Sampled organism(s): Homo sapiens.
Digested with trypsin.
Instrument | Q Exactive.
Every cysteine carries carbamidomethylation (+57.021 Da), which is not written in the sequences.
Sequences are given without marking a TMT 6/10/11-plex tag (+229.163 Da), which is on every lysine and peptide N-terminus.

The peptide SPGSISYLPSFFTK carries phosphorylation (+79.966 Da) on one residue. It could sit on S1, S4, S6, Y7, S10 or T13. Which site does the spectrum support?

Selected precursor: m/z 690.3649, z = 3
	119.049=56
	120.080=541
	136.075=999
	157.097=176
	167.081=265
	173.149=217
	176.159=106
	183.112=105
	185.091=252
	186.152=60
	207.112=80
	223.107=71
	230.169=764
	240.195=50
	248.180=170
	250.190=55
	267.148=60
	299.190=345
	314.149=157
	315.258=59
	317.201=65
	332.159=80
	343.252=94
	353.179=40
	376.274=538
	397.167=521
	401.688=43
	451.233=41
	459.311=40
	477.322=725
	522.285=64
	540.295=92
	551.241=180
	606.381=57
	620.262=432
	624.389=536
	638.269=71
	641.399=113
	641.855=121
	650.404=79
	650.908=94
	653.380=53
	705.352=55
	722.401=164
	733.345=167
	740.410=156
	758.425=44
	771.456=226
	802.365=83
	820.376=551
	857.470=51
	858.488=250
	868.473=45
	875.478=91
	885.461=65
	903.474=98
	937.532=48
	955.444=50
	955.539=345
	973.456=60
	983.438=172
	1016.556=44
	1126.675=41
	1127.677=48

b1 at 397.167 and b3 at 551.241: consistent with S1, not with S4. Supporting ion data: b1 at 397.167, b3 at 551.241 and b4 at 638.269. Fit: S1, not S6. b1 at 397.167, b3 at 551.241 and b4 at 638.269 can be explained by S1 but not by Y7. The site is S1, and the peptide is written S(ph)PGSISYLPSFFTK.

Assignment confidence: 0.99
Peak identities:
ion	m/z
F immonium	120.08
Y immonium	136.08
int PS-CO	157.10
int PS-H2O	167.08
int PS	185.09
intact tag	230.17
int PSF-H2O	314.15
int PSF	332.16
y1	376.27
b1	397.17
y2-H2O	459.31
y2	477.32
b4-H3PO4	540.30
b3	551.24
y3-H2O	606.38
b4-H2O	620.26
y3	624.39
b4	638.27
b5-H3PO4	653.38
b5-H2O	733.35
b6-H3PO4	740.41
y4	771.46
b6-H2O	820.38
y5	858.49
b7-H3PO4	903.47
y6-H2O	937.53
y6	955.54
b7-H2O	983.44
b8-H3PO4	1016.56